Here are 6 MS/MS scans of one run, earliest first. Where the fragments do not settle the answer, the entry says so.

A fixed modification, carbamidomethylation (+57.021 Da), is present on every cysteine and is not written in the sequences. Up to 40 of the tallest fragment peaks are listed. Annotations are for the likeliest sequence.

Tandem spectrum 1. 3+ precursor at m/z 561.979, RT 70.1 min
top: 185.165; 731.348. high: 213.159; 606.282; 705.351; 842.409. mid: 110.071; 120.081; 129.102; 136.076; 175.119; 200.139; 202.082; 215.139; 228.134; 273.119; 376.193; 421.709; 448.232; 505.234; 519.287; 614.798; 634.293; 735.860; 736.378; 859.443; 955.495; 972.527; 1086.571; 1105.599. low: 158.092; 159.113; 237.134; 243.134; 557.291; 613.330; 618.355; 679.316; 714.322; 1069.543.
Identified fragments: {"y1 +R": 175.119, "y3 +CL": 448.232, "y5 +GE": 634.293, "y6 +P": 731.348, "y7 +K": 859.443, "y8 +L": 972.527, "y9 +N": 1086.571, "b2 +LV": 213.159, "y1-NH3": 158.092, "y6-NH3": 714.322, "y7-NH3": 842.409, "y7-NH3^2": 421.709, "y8-NH3": 955.495, "y9-NH3": 1069.543, "a2": 185.165, "int NL-CO": 200.139, "int SN": 202.082, "int NL": 228.134, "int ASN": 273.119}
Call: LVASNLNLKPGECLR
Est. probability: 99%
Precursor neutral mass: 1682.915 Da; Residues whose order the peaks leave open: L1-V2, A3-L6, G11-E12, C13-L14

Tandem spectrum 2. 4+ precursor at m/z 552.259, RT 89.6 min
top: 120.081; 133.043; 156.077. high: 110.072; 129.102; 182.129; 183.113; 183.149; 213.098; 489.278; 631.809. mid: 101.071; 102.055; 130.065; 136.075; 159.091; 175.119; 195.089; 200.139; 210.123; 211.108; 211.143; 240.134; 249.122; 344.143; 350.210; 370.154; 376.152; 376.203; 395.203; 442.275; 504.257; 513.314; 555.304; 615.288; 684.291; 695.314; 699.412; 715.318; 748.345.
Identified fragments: {"y1 +H": 156.077, "y2 +G": 213.098, "y4 +KY": 504.257, "y2-H2O": 195.089, "y5-NH3": 615.288, "b2-H2O": 210.123, "b2-NH3": 211.108, "b3-H2O": 370.154, "b6-H2O": 695.314, "a1": 101.071, "a2": 200.139, "int PL-CO": 183.149, "int PL": 211.143, "imm E": 102.055, "imm H": 110.072, "imm F": 120.081, "imm C(cam)": 133.043, "imm Y": 136.075, "imm W": 159.091}
Call: QVCPLDNREWEFQKYGH
Est. probability: 60%
Alternatives: something else 40%
Precursor neutral mass: 2205.007 Da

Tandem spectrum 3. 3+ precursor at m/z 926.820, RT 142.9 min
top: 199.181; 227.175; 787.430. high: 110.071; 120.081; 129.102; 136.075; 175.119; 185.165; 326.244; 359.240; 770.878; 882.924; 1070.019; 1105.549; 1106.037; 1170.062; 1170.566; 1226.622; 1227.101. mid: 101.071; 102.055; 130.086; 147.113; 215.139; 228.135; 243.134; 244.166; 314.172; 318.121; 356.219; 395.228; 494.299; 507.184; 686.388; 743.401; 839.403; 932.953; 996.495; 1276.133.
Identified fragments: {"y3 +LRA": 359.240, "y6 +PTE": 686.388, "y7 +T": 787.430, "y13^2": 770.878, "y14^2 +H": 839.403, "y15^2 +S": 882.924, "y17^2 +QV": 996.495, "y18^2 +F": 1070.019, "y19^2 +A": 1105.549, "y20^2 +E": 1170.062, "y21^2 +L": 1226.622, "y22^2 +V": 1276.133, "b2 +LL": 227.175, "b3 +V": 326.244, "a2": 199.181, "int LE-CO": 215.139, "int QV": 228.135, "int LE": 243.134, "int LEA": 314.172, "imm Q": 101.071, "imm E": 102.055, "imm H": 110.071, "imm F": 120.081, "y20^2 M+1": 1170.566}
Call: LLVLEAFQVSHPCRQPDTPTELRA isolated at M+1
Est. probability: 90%
Precursor neutral mass: 2777.438 Da (M+1 peak); Residues whose order the peaks leave open: Q8-V9, P12-D17, P19-E21, L22-A24

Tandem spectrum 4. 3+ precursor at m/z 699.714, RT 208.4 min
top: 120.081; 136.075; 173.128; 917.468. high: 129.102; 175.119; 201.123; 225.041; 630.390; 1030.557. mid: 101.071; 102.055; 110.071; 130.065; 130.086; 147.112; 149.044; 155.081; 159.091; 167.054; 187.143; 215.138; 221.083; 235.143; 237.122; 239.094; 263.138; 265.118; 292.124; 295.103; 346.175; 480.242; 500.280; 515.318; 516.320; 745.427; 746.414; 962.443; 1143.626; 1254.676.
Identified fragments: {"y1 +R": 175.119, "y5": 630.390, "y6 +D": 745.427, "y8 +GD": 917.468, "y9 +I": 1030.557, "y10 +L": 1143.626, "b2 +TV": 201.123, "y11-NH3": 1254.676, "a2": 173.128, "int YV-CO": 235.143, "int TY-CO": 237.122, "int YV": 263.138, "int TY": 265.118, "imm Q": 101.071, "imm E": 102.055, "imm Y": 136.075}
Call: TVVTYVYQLIGDDVKVER
Est. probability: 90%
Precursor neutral mass: 2096.120 Da; Residues whose order the peaks leave open: T1-V2, V3-Q8, G11-D12, V14-E17

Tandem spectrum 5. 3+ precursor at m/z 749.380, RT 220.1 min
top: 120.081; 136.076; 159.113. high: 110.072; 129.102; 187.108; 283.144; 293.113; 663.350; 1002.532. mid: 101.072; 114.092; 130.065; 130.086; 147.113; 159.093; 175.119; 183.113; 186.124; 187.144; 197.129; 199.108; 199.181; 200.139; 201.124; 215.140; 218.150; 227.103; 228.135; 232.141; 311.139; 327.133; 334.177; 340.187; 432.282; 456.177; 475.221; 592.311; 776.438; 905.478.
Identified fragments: {"y1 +K": 147.113, "y2 +A": 218.150, "y4 +TL": 432.282, "y5 +C": 592.311, "y6 +A": 663.350, "y7 +L": 776.438, "y8 +E": 905.478, "y9 +P": 1002.532, "b2 +SV": 187.108, "b3 +F": 334.177, "y1-H2O": 129.102, "y1-NH3": 130.086, "y2-H2O": 200.139, "y2-NH3": 201.124, "a2": 159.113, "int TL-CO": 187.144, "int TL-H2O": 197.129, "int PE-CO": 199.108, "int TL": 215.140, "int PE": 227.103, "int LN": 228.135, "int FY-CO": 283.144, "int YE": 293.113, "int FY": 311.139, "int YY": 327.133, "int PEL": 340.187, "int YYE": 456.177, "imm F": 120.081, "imm Y": 136.076}
Call: SVFYYEILNNPELACTLAK isolated at M+1
Est. probability: 90%
Precursor neutral mass: 2245.118 Da (M+1 peak); Residues whose order the peaks leave open: S1-V2, Y4-N10, T16-L17

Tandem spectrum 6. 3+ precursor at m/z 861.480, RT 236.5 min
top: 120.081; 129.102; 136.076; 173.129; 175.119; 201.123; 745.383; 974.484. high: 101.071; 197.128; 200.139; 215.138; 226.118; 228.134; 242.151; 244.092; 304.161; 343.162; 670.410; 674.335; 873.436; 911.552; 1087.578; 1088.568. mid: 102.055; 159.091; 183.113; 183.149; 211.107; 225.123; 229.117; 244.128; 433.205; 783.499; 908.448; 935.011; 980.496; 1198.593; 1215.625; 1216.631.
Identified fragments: {"y1 +R": 175.119, "y2 +E": 304.161, "y3 +E": 433.205, "y5 +QL": 674.335, "y6 +A": 745.383, "y7 +Q": 873.436, "y8 +T": 974.484, "y9 +L": 1087.578, "y10 +Q": 1215.625, "b2 +SL": 201.123, "b6": 670.410, "b7 +I": 783.499, "b9 +GA": 911.552, "y10-NH3": 1198.593, "b2-H2O": 183.113, "a2": 173.129, "int LT-H2O": 197.128, "int LT": 215.138, "int GAV": 228.134, "int LD": 229.117, "int QI": 242.151, "int DQ": 244.092, "int DK": 244.128, "int VDQ": 343.162, "imm Q": 101.071, "imm E": 102.055, "y10 M+1": 1216.631}
Call: SLLDKIIGAVDQIQLTQAQLEER isolated at M+1
Est. probability: 90%
Precursor neutral mass: 2581.418 Da (M+1 peak); Residues whose order the peaks leave open: S1-L2, L3-I6, G8-A9, V10-I13, Q19-L20

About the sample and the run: Organism: Homo sapiens. The sample: material: primary fibroblasts; treatment: interleukin 1-beta; extract: cytoplasmic fraction; method: Q Exactive, data-dependent, label-free. Fragmentation technique: HCD.